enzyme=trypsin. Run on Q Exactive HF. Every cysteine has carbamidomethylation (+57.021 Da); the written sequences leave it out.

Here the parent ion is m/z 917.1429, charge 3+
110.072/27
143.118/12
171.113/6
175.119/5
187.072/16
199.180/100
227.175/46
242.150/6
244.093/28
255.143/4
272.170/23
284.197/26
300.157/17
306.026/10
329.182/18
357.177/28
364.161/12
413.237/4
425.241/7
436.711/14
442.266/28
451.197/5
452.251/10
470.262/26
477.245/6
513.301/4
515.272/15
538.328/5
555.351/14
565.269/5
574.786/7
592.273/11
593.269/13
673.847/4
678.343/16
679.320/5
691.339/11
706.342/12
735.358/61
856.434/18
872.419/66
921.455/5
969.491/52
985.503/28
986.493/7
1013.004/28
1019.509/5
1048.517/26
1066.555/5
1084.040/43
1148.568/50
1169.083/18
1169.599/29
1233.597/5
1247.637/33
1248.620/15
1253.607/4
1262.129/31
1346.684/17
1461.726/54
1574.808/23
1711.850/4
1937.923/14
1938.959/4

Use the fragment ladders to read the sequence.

Given a precursor m/z of 917.1429 and a charge of 3+, the neutral mass equals 2748.407 Da.

y series (read from the C-terminus; start 19.018, water plus a proton):
y1 175.119: +156.101 = R
y2 272.170: +97.051 = P
y4 515.272: +243.102 = a gap consistent with D + K, or D + Q, or E + N, or G + W
y5 678.343: +163.071 = Y
y6 735.358: +57.015 = G
y7 872.419: +137.061 = H
y8 985.503: +113.084 = L/I
y9 1148.568: +163.065 = Y
y10 1247.637: +99.069 = V
y12 1461.726: +214.089 = a gap consistent with D + V
y13 1574.808: +113.082 = L/I
y14 1711.850: +137.042 = H
Subtract the last y ion from the whole peptide (MH+): 1037.56 = residues left unassigned

b ladder from the N-terminus, baseline proton = 1.007:
b2 227.175: +226.168 = a gap consistent with L/I + L/I
b3 284.197: +57.022 = G
b4 413.237: +129.040 = E
b5 470.262: +57.025 = G

The complement of y 1711.850 lies 568.31 from b 470.262: residues left unassigned

Putting the steps together: {226.168}GEG{568.31}HL{214.089}VYLHGY{243.102}PR. This is not a full sequence. Each L may be isoleucine.

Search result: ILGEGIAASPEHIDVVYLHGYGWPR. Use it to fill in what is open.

- IL: calculated 226.168, observed 226.168
- IAASPE: calculated 568.286, observed 568.31
- DV: calculated 214.095, observed 214.089
- GW: calculated 243.101, observed 243.102
Peptide mass: 2748.402 Da (calculated).

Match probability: 99%
Explained peaks: 110.072 Imm-H | 143.118 internal LG-CO | 171.113 internal LG | 175.119 y1 | 187.072 internal GE | 199.180 a2 | 227.175 b2 | 242.150 internal GIA | 244.093 internal GEG | 255.143 y2-NH3 | 272.170 y2 | 284.197 b3 | 300.157 internal LGE | 357.177 internal LGEG | 364.161 internal PEH | 413.237 b4 | 436.711 y7 2+ | 442.266 a5 | 451.197 internal SPEH | 452.251 b5-H2O | 470.262 b5 | 477.245 internal PEHI | 515.272 y4 | 574.786 y9 2+ | 592.273 internal PEHID | 673.847 y11 2+ | 678.343 y5 | 691.339 internal PEHIDV | 735.358 y6 | 856.434 y14 2+ | 872.419 y7 | 969.491 y16 2+ | 985.503 y8 | 1013.004 y17 2+ | 1048.517 y18 2+ | 1084.040 y19 2+ | 1148.568 y9 | 1169.083 y21 2+ | 1233.597 y22 2+ | 1247.637 y10 | 1253.607 y23-NH3 2+ | 1262.129 y23 2+ | 1346.684 y11 | 1461.726 y12 | 1574.808 y13 | 1711.850 y14